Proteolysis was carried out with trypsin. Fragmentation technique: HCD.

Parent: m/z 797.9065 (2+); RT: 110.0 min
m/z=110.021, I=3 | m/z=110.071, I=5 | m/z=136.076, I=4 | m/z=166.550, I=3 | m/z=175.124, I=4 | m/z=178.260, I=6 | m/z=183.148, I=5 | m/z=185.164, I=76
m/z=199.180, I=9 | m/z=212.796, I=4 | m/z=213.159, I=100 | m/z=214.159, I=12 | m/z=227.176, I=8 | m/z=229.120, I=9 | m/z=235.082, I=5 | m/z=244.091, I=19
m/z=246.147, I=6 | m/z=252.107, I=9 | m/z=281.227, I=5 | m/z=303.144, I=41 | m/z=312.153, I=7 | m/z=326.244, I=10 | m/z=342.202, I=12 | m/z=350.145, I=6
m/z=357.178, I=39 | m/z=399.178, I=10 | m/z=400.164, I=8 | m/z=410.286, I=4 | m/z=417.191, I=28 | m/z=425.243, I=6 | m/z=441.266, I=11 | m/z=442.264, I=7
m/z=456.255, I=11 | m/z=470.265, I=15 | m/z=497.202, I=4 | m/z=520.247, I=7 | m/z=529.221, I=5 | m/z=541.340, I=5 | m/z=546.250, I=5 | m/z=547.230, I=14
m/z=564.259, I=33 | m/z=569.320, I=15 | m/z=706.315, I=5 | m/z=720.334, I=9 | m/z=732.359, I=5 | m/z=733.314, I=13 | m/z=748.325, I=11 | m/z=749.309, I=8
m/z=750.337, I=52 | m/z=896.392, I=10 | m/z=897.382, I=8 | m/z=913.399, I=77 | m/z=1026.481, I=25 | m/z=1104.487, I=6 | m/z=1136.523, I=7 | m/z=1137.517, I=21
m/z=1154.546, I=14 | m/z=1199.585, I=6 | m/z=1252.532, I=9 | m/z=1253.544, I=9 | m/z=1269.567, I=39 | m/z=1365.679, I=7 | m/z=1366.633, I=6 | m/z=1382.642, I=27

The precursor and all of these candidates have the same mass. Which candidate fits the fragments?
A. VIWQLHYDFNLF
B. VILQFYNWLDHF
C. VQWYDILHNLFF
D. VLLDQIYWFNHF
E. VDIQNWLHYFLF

D
Matched b and y fragment ions: 2 for A, 5 for B, 0 for C, 13 for D and 0 for E.

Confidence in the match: near certain, 99%
Assigned peaks: imm H = 110.071 | imm Y = 136.076 | a2 = 185.164 | int. LL-CO = 199.180 | b2 = 213.159 | int. LL = 227.176 | int. DQ = 244.091 | int. NH = 252.107 | y2 = 303.144 | b3 = 326.244 | int. LLD = 342.202 | int. LDQ = 357.178 | y3-H2O = 399.178 | y3-NH3 = 400.164 | y3 = 417.191 | b4 = 441.266 | y4-NH3 = 547.230 | y4 = 564.259 | b5 = 569.320 | y5-NH3 = 733.314 | y5 = 750.337 | y6 = 913.399 | y7 = 1026.481 | y8-NH3 = 1137.517 | y8 = 1154.546 | y9-NH3 = 1252.532 | y9-NH3+i = 1253.544 | y9 = 1269.567 | y10 = 1382.642